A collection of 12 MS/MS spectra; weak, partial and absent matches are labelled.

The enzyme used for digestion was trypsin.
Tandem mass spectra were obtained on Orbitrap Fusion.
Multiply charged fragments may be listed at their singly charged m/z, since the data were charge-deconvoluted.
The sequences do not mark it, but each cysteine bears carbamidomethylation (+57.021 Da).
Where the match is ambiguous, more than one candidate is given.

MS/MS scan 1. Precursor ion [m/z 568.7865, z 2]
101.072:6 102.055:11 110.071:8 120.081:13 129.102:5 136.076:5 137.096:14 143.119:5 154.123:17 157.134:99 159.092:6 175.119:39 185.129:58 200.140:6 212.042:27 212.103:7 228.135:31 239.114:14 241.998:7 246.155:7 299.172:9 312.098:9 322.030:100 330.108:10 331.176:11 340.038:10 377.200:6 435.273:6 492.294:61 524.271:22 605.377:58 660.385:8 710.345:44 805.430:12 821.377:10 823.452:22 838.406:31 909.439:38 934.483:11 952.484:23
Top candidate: GGIAQWFMAR
P(correct): 99%
Precursor error: -1.1 ppm
Bonds covered: 7 of 9
Ion assignments:
101.072 6 imm(Q)
102.055 11 none
110.071 8 none
120.081 13 imm(F)
129.102 5 none
136.076 5 none
137.096 14 none
143.119 5 none
154.123 17 none
157.134 99 none
159.092 6 imm(W)
175.119 39 y1
185.129 58 none
200.140 6 a3
212.042 27 none
212.103 7 none
228.135 31 b3
239.114 14 none
241.998 7 none
246.155 7 y2
299.172 9 b4
312.098 9 none
322.030 100 none
330.108 10 none
331.176 11 none
340.038 10 none
377.200 6 y3
435.273 6 none
492.294 61 none
524.271 22 y4
605.377 58 none
660.385 8 none
710.345 44 y5
805.430 12 none
821.377 10 y6-17
823.452 22 none
838.406 31 y6
909.439 38 y7
934.483 11 none
952.484 23 none

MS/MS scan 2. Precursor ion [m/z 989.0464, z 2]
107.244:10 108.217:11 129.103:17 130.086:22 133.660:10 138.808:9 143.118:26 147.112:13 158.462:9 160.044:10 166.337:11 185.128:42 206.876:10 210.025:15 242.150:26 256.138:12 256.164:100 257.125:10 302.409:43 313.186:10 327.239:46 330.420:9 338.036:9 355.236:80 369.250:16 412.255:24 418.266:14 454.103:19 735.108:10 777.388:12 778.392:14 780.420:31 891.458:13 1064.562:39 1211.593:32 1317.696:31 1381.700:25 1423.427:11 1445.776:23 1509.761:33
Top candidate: LAAVLGAGIM[Oxidation]GGGIAYQSALK
P(correct): 99%
Precursor error: +0.9 ppm
Bonds covered: 10 of 20
Ion assignments:
107.244 10 none
108.217 11 none
129.103 17 y1-18
130.086 22 y1-17
133.660 10 none
138.808 9 none
143.118 26 none
147.112 13 y1
158.462 9 none
160.044 10 none
166.337 11 none
185.128 42 b2
206.876 10 none
210.025 15 none
242.150 26 int(AAV)
256.138 12 none
256.164 100 b3
257.125 10 none
302.409 43 none
313.186 10 none
327.239 46 a4
330.420 9 none
338.036 9 none
355.236 80 b4
369.250 16 none
412.255 24 none
418.266 14 y4
454.103 19 none
735.108 10 none
777.388 12 none
778.392 14 none
780.420 31 y7
891.458 13 none
1064.562 39 y11
1211.593 32 y12
1317.696 31 none
1381.700 25 y14
1423.427 11 none
1445.776 23 y16-64
1509.761 33 y16

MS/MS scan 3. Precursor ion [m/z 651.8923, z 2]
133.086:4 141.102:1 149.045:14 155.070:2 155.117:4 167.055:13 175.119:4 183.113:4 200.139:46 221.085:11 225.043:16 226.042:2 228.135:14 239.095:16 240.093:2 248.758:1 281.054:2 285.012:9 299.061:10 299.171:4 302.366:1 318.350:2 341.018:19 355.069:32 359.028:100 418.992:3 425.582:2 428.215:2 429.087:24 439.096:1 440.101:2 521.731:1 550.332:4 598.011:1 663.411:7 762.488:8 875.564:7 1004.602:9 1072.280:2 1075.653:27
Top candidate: NIAELVIYLVR
P(correct): 99%
Precursor error: -0.5 ppm
Bonds covered: 7 of 10
Ion assignments:
133.086 4 none
141.102 1 none
149.045 14 none
155.070 2 none
155.117 4 none
167.055 13 none
175.119 4 y1
183.113 4 none
200.139 46 a2
221.085 11 none
225.043 16 none
226.042 2 none
228.135 14 b2
239.095 16 none
240.093 2 none
248.758 1 none
281.054 2 none
285.012 9 none
299.061 10 none
299.171 4 b3
302.366 1 none
318.350 2 none
341.018 19 none
355.069 32 none
359.028 100 none
418.992 3 none
425.582 2 none
428.215 2 b4
429.087 24 none
439.096 1 none
440.101 2 none
521.731 1 none
550.332 4 y4
598.011 1 none
663.411 7 y5
762.488 8 y6
875.564 7 y7
1004.602 9 y8
1072.280 2 none
1075.653 27 y9

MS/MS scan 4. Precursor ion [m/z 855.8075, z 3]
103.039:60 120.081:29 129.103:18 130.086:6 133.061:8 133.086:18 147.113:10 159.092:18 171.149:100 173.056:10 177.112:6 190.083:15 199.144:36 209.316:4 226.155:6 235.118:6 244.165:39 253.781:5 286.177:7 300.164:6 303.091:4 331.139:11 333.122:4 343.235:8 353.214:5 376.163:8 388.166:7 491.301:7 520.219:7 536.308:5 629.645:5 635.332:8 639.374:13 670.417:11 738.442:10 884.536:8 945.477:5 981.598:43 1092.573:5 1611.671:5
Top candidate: VVSGGKPHALGGTFFEPTILVDVPK
P(correct): 90%
Precursor error: +0.2 ppm
Bonds covered: 8 of 24
Ion assignments:
103.039 60 none
120.081 29 imm(F)
129.103 18 y1-18
130.086 6 y1-17
133.061 8 none
133.086 18 none
147.113 10 y1
159.092 18 none
171.149 100 a2
173.056 10 none
177.112 6 none
190.083 15 none
199.144 36 b2
209.316 4 none
226.155 6 y2-18
235.118 6 int(PH)
244.165 39 y2
253.781 5 none
286.177 7 b3
300.164 6 none
303.091 4 none
331.139 11 none
333.122 4 none
343.235 8 y3
353.214 5 none
376.163 8 none
388.166 7 none
491.301 7 y9(2+)
520.219 7 none
536.308 5 none
629.645 5 none
635.332 8 none
639.374 13 int(PTILVD)
670.417 11 y6
738.442 10 none
884.536 8 y8
945.477 5 none
981.598 43 y9
1092.573 5 none
1611.671 5 none

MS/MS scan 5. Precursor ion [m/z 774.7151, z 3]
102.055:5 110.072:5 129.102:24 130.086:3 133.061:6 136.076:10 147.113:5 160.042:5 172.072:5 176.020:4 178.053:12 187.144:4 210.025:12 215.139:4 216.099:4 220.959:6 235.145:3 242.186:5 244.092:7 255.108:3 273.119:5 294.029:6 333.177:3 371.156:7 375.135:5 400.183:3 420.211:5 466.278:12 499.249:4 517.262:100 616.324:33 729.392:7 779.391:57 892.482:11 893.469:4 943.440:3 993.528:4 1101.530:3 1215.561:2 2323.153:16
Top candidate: IKNEMLGGEEGGNTLYVPSGEK
P(correct): 99%
Precursor error: +1.1 ppm
Bonds covered: 12 of 21
Ion assignments:
102.055 5 imm(E)
110.072 5 none
129.102 24 y1-18
130.086 3 y1-17
133.061 6 none
136.076 10 imm(Y)
147.113 5 y1
160.042 5 none
172.072 5 int(GN)
176.020 4 none
178.053 12 none
187.144 4 int(TL-28)
210.025 12 none
215.139 4 int(TL)
216.099 4 int(NT)
220.959 6 none
235.145 3 none
242.186 5 b2
244.092 7 int(NE)
255.108 3 int(GNT-18)
273.119 5 int(GNT)
294.029 6 none
333.177 3 y3
371.156 7 int(PSGE)
375.135 5 int(NEM)
400.183 3 none
420.211 5 y4
466.278 12 none
499.249 4 y5-18
517.262 100 y5
616.324 33 b5
729.392 7 b6
779.391 57 y7
892.482 11 y8
893.469 4 none
943.440 3 b18-17(2+)
993.528 4 y9
1101.530 3 b10
1215.561 2 b12
2323.153 16 none

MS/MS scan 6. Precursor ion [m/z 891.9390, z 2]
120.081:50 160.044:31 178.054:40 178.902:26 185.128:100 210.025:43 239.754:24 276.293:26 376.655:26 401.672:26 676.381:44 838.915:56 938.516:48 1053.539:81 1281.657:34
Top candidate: LAADMDLDYVAVSFPR
P(correct): 90%
Precursor error: -1.3 ppm
Bonds covered: 5 of 15
Ion assignments:
120.081 50 imm(F)
160.044 31 none
178.054 40 none
178.902 26 none
185.128 100 b2
210.025 43 none
239.754 24 none
276.293 26 none
376.655 26 none
401.672 26 none
676.381 44 y6
838.915 56 none
938.516 48 y8
1053.539 81 y9
1281.657 34 y11

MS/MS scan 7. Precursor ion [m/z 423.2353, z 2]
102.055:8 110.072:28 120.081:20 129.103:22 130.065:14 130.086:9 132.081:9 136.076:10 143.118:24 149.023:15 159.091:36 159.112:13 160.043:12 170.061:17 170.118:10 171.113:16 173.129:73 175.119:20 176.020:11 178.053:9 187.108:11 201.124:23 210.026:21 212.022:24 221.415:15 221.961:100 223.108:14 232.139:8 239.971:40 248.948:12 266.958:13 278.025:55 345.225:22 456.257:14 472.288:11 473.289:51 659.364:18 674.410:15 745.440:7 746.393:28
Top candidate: VSWQIGR
P(correct): 98%
Precursor error: +0.6 ppm
Bonds covered: 6 of 6
Ion assignments:
102.055 8 none
110.072 28 none
120.081 20 none
129.103 22 none
130.065 14 none
130.086 9 none
132.081 9 none
136.076 10 none
143.118 24 none
149.023 15 none
159.091 36 imm(W)
159.112 13 a2
160.043 12 none
170.061 17 none
170.118 10 none
171.113 16 none
173.129 73 none
175.119 20 y1
176.020 11 none
178.053 9 none
187.108 11 b2
201.124 23 none
210.026 21 none
212.022 24 none
221.415 15 none
221.961 100 none
223.108 14 none
232.139 8 y2
239.971 40 none
248.948 12 none
266.958 13 none
278.025 55 none
345.225 22 y3
456.257 14 y4-17
472.288 11 none
473.289 51 y4
659.364 18 y5
674.410 15 none
745.440 7 none
746.393 28 y6

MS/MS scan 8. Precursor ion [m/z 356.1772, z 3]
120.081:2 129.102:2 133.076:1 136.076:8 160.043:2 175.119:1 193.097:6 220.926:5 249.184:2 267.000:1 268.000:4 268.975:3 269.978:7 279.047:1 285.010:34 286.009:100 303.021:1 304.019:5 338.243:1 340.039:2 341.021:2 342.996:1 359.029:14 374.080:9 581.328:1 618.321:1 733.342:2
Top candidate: GYLDDAREK
P(correct): 90%
Precursor error: +0.6 ppm
Bonds covered: 2 of 8
Ion assignments:
120.081 2 none
129.102 2 y1-18
133.076 1 none
136.076 8 imm(Y)
160.043 2 none
175.119 1 none
193.097 6 a2
220.926 5 none
249.184 2 none
267.000 1 none
268.000 4 none
268.975 3 none
269.978 7 none
279.047 1 none
285.010 34 none
286.009 100 none
303.021 1 none
304.019 5 none
338.243 1 none
340.039 2 none
341.021 2 none
342.996 1 none
359.029 14 none
374.080 9 none
581.328 1 none
618.321 1 y5
733.342 2 y6

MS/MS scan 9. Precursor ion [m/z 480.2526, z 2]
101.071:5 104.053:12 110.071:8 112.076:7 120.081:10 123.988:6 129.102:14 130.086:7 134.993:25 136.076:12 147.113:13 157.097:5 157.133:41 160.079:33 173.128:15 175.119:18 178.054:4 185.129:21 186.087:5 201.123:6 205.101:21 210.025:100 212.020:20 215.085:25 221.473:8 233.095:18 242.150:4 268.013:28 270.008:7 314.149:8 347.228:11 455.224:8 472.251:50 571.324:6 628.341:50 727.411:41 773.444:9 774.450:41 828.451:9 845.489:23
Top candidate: MTVGVPAER
P(correct): 99%
Precursor error: +0.0 ppm
Bonds covered: 6 of 8
Ion assignments:
101.071 5 none
104.053 12 imm(M)
110.071 8 none
112.076 7 none
120.081 10 none
123.988 6 none
129.102 14 none
130.086 7 none
134.993 25 none
136.076 12 none
147.113 13 none
157.097 5 none
157.133 41 none
160.079 33 none
173.128 15 none
175.119 18 y1
178.054 4 none
185.129 21 none
186.087 5 none
201.123 6 none
205.101 21 a2
210.025 100 none
212.020 20 none
215.085 25 b2-18
221.473 8 none
233.095 18 b2
242.150 4 none
268.013 28 none
270.008 7 none
314.149 8 b3-18
347.228 11 none
455.224 8 y4-17
472.251 50 y4
571.324 6 y5
628.341 50 y6
727.411 41 y7
773.444 9 none
774.450 41 none
828.451 9 y8
845.489 23 none

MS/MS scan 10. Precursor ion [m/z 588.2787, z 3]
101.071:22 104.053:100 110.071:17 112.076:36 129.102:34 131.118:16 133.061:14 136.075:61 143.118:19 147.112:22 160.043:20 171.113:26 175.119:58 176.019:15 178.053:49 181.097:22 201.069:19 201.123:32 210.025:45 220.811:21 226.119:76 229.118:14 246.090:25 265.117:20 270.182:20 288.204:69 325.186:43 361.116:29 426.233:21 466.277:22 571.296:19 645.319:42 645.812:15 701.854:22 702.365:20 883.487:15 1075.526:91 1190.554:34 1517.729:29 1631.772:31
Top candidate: MNDLVDGCRVEGEIR
P(correct): 99%
Precursor error: +0.3 ppm
Bonds covered: 8 of 14
Ion assignments:
101.071 22 none
104.053 100 imm(M)
110.071 17 none
112.076 36 none
129.102 34 none
131.118 16 none
133.061 14 none
136.075 61 none
143.118 19 none
147.112 22 none
160.043 20 none
171.113 26 none
175.119 58 y1
176.019 15 none
178.053 49 none
181.097 22 none
201.069 19 none
201.123 32 int(DL-28)
210.025 45 none
220.811 21 none
226.119 76 none
229.118 14 int(DL)
246.090 25 b2
265.117 20 none
270.182 20 none
288.204 69 y2
325.186 43 none
361.116 29 b3
426.233 21 none
466.277 22 none
571.296 19 none
645.319 42 y11(2+)
645.812 15 none
701.854 22 y12(2+)
702.365 20 none
883.487 15 none
1075.526 91 y9
1190.554 34 y10
1517.729 29 y13
1631.772 31 y14

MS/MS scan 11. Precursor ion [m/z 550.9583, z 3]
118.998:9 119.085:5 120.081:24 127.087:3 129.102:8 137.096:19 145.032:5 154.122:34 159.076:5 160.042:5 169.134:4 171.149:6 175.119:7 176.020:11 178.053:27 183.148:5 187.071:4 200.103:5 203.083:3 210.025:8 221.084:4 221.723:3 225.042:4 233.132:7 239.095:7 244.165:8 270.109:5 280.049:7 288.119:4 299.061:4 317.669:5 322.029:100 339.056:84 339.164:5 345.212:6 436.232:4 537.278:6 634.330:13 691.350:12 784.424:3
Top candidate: INDKVSVGFGPTFNR
P(correct): 90%
Precursor error: +0.3 ppm
Bonds covered: 5 of 14
Ion assignments:
118.998 9 none
119.085 5 none
120.081 24 imm(F)
127.087 3 none
129.102 8 none
137.096 19 none
145.032 5 none
154.122 34 none
159.076 5 none
160.042 5 none
169.134 4 none
171.149 6 none
175.119 7 y1
176.020 11 none
178.053 27 none
183.148 5 none
187.071 4 none
200.103 5 none
203.083 3 none
210.025 8 none
221.084 4 none
221.723 3 none
225.042 4 none
233.132 7 none
239.095 7 none
244.165 8 none
270.109 5 none
280.049 7 none
288.119 4 none
299.061 4 none
317.669 5 y5(2+)
322.029 100 none
339.056 84 none
339.164 5 none
345.212 6 none
436.232 4 y3
537.278 6 y4
634.330 13 y5
691.350 12 y6
784.424 3 none

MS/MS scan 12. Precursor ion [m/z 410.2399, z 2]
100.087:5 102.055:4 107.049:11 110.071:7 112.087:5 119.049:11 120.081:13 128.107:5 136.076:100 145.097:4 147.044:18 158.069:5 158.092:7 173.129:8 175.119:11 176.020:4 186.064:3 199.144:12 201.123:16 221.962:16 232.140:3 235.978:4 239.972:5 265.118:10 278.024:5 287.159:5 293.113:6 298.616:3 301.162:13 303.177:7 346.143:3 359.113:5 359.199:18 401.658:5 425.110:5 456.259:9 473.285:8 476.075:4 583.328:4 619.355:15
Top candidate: VTFLPSR
P(correct): 65%
Ion assignments:
100.087 5 none
102.055 4 none
107.049 11 none
110.071 7 none
112.087 5 imm(R-17)
119.049 11 none
120.081 13 imm(F)
128.107 5 none
136.076 100 none
145.097 4 none
147.044 18 none
158.069 5 none
158.092 7 y1-17
173.129 8 a2
175.119 11 y1
176.020 4 none
186.064 3 none
199.144 12 none
201.123 16 b2
221.962 16 none
232.140 3 none
235.978 4 none
239.972 5 none
265.118 10 none
278.024 5 none
287.159 5 none
293.113 6 none
298.616 3 none
301.162 13 none
303.177 7 none
346.143 3 none
359.113 5 none
359.199 18 y3
401.658 5 none
425.110 5 none
456.259 9 none
473.285 8 none
476.075 4 none
583.328 4 none
619.355 15 y5